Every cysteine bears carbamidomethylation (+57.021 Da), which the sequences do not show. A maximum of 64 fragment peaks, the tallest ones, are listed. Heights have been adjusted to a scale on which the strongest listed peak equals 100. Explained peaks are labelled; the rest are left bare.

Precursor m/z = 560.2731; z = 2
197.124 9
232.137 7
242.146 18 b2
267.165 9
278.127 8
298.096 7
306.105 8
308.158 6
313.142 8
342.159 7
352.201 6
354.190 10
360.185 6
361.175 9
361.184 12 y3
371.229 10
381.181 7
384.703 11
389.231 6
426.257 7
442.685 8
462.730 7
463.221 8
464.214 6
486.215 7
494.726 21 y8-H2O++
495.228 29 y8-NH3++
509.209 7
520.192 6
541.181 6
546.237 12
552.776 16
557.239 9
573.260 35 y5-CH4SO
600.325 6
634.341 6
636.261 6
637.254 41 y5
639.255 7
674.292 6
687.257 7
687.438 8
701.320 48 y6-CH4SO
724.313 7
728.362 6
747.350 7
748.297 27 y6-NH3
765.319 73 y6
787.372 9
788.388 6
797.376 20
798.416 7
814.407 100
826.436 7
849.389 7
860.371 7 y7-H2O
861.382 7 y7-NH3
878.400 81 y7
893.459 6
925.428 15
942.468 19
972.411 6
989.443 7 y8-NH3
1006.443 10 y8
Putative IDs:
1. IQLQEM[Oxidation]GER (99%)
Mods: oxidation on M6
Elemental formula: C45H78N14O17S
Mass error: -6.6 ppm
Share of listed intensity explained: 45%
Bond coverage: 5 of 8
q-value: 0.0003
Protein: Nesprin-1 (Syne1, Q6ZWR6)
Protein positions: 7837-7845
Species: Mus musculus
Measured neutral mass: 1118.532 Da
Order taken from the database: E5-M6, G7-R9

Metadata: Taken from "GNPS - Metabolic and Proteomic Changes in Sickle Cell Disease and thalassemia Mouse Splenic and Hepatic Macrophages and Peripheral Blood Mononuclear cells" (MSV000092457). Source species: Mus musculus. Sample details: material: spleen macrophages; health: beta-thalassemia; genotype: Hbbth3/+ (heterozygous beta1/beta2 globin deletion). Digested with trypsin. The experiment used timsTOF Pro 2 as its mass spectrometer.